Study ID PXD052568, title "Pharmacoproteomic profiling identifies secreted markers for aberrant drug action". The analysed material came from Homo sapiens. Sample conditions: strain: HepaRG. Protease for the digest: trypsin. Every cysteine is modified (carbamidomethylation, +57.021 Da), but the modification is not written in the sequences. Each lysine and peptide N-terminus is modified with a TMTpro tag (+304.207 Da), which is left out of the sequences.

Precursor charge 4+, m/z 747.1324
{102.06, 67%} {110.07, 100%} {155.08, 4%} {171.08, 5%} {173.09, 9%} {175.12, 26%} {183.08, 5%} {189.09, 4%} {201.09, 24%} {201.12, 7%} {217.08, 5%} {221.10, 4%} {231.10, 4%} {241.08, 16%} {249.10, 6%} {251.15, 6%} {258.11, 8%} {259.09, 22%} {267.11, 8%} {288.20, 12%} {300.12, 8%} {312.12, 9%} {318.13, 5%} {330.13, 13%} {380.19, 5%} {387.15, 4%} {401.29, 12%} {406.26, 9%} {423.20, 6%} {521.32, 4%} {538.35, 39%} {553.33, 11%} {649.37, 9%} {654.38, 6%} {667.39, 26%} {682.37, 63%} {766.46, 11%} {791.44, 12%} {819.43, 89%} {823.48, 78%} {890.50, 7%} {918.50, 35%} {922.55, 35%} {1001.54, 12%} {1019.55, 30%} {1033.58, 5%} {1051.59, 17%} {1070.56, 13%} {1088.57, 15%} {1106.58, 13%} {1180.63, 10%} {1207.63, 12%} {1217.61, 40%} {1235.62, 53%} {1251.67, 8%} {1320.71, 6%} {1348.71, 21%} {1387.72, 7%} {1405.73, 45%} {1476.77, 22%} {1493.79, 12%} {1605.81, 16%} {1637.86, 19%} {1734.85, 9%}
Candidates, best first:
- TFEHVTSEIGAEEAEEVGVEHLLR - 0.99
PTMs: only the fixed ones
Formula: C124[13C]7H206N32[15N]2O45
Theoretical neutral mass: 2984.5052 Da
Explained intensity: 96%
Protein: 26S proteasome non-ATPase regulatory subunit 7 (PSMD7, P51665)
Protein's organism: Homo sapiens
Order not shown by the fragments: none
Peak labels:
175.12	y1
288.20	y2
401.29	y3
538.35	y4
667.39	y5
766.46	y6
823.48	y7
922.55	y8
1051.59	y9
1180.63	y10
1251.67	y11
406.26	b1
553.33	b2
682.37	b3
819.43	b4
918.50	b5
1019.55	b6
1106.58	b7
1235.62	b8
1348.71	b9
1405.73	b10
1476.77	b11
1605.81	b12
1734.85	b13
521.32	y4-NH3
649.37	y5-H2O
1033.58	y9-H2O
1001.54	b6-H2O
1088.57	b7-H2O
1217.61	b8-H2O
1387.72	b10-H2O
654.38	a3
791.44	a4
890.50	a5
1207.63	a8
1320.71	a9
171.08	int. TS-H2O
173.09	int. AE-CO
183.08	int. AE-H2O
189.09	int. TS
201.09	int. AE
201.12	int. VT
217.08	int. SE
231.10	int. EE-CO
241.08	int. EE-H2O
249.10	int. EH-H2O
251.15	int. HL
258.11	int. GAE
259.09	int. EE
267.11	int. EH
300.12	int. TSE-H2O
312.12	int. AEE-H2O
318.13	int. TSE
330.13	int. AEE
380.19	int. EHL
387.15	int. GAEE
423.20	int. GVEH
102.06	immonium E
110.07	immonium H